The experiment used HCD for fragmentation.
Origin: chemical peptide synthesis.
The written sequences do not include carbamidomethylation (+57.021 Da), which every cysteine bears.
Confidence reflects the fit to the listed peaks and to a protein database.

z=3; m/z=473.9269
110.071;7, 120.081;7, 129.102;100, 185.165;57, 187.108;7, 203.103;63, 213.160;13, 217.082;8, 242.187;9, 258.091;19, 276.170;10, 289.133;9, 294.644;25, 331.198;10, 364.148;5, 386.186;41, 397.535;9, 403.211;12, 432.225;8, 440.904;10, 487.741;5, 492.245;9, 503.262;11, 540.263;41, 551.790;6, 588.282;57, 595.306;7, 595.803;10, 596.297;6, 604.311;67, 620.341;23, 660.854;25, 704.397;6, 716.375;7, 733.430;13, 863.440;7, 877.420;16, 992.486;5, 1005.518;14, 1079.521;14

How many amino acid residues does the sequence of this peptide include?
It has 12 residues.

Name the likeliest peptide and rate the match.
  VLKSEFKPCKPS	99%

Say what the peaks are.
y2 at 203.10 | y3 at 331.20 | y5 at 588.28 | y5^2+ at 294.64 | y6 at 716.38 | y7 at 863.44 | y7^2+ at 432.23 | y8 at 992.49 | y9 at 1079.52 | y9^2+ at 540.26 | y10^2+ at 604.31 | y10^3+ at 403.21 | y11^2+ at 660.85 | y11^3+ at 440.90 | b2 at 213.16 | b6 at 704.40 | y8-H2O^2+ at 487.74 | y10-H2O^2+ at 595.31 | y10-NH3^2+ at 595.80 | a2 at 185.17 | int(SE) at 217.08 | int(LK) at 242.19 | int(PC) at 258.09 | int(FK) at 276.17 | int(CK) at 289.13 | int(SEF) at 364.15 | int(KPC) at 386.19 | int(KSEF) at 492.25 | Imm-F at 120.08